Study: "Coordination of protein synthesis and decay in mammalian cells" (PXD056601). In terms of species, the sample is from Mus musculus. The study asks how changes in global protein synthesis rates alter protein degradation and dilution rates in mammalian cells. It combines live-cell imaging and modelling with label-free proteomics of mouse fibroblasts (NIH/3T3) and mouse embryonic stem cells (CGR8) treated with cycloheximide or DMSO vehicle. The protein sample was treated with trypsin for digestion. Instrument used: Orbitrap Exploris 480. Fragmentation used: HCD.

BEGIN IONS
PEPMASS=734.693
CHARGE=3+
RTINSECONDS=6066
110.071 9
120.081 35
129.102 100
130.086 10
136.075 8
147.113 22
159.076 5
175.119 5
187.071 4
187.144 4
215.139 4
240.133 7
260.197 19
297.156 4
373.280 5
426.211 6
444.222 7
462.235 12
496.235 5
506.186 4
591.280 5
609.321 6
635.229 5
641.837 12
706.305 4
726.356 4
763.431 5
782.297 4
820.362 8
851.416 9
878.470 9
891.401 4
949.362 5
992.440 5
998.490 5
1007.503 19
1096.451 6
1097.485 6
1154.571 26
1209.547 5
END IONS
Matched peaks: H immonium = 110.071 | F immonium = 120.081 | y1-H2O = 129.102 | y1-NH3 = 130.086 | y1 = 147.113 | b7^2 = 426.211 | b4 = 496.235 | b5 = 609.321 | y8 = 820.362 | b7 = 851.416 | y9 = 891.401 | y10 = 992.440 | b8 = 998.490
ID: HQVMINQFVLTAGC(cam)AADQAK, fairly confident, 90%
Monoisotopic mass: 2201.0721 Da
Matched intensity: 52%
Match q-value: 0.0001
Residues the ladder does not order: H1-M4, N6-Q7, V9-L10, G13-A19